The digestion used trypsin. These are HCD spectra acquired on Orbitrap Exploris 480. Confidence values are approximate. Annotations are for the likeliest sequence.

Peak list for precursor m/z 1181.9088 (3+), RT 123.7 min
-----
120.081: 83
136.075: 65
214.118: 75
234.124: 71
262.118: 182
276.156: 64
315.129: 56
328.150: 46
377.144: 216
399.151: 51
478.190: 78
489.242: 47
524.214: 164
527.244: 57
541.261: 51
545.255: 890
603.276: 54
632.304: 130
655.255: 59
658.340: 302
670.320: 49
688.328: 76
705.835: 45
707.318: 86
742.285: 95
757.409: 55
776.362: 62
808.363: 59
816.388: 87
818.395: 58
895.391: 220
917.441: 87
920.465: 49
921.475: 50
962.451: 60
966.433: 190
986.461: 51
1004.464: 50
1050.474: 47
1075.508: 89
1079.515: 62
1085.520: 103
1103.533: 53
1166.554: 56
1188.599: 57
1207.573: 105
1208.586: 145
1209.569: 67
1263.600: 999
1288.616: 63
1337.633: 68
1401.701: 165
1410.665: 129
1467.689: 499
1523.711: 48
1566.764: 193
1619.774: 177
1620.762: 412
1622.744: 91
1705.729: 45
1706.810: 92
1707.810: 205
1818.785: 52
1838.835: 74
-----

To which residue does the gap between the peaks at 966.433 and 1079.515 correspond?
The separation is 113.082, consistent with leucine or isoleucine (L/I) at residue mass 113.084.

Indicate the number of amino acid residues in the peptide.
The peptide has 34 residues.

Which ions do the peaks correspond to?
1263.600 y12 | 1467.689 y14 | 895.391 y8 | 1566.764 y15 | 966.433 y9 | 1401.701 b13 | 632.304 y12^2 | 1410.665 y13 | 1085.520 b10-H2O | 917.441 b8 | 816.388 b7 | 707.318 y6 | 120.081 F immonium | 688.328 b6 | 214.118 b2 | 136.075 Y immonium | 1288.616 b12 | 1079.515 y10 | 808.363 y7 | 315.129 internal EQG | 1166.554 y11 | 603.276 internal PETFQ | 1103.533 b10 | 541.261 b5 | 986.461 b9-H2O | 1004.464 b9 | 670.320 b6-H2O | 489.242 y4 | 328.150 internal PET | 705.835 y13^2

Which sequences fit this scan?
1) VNPETFQTSVANIYAAGDVVGFPSLASTSMEQGR: 99%
Probable co-eluting peptide: NFDFMSPWEGTEYVLPGDEK [z=2] - 262.118 b2 | 276.156 y2 | 377.144 b3 | 524.214 b4 | 545.255 y5 | 655.255 b5 | 658.340 y6 | 742.285 b6 | 757.409 y7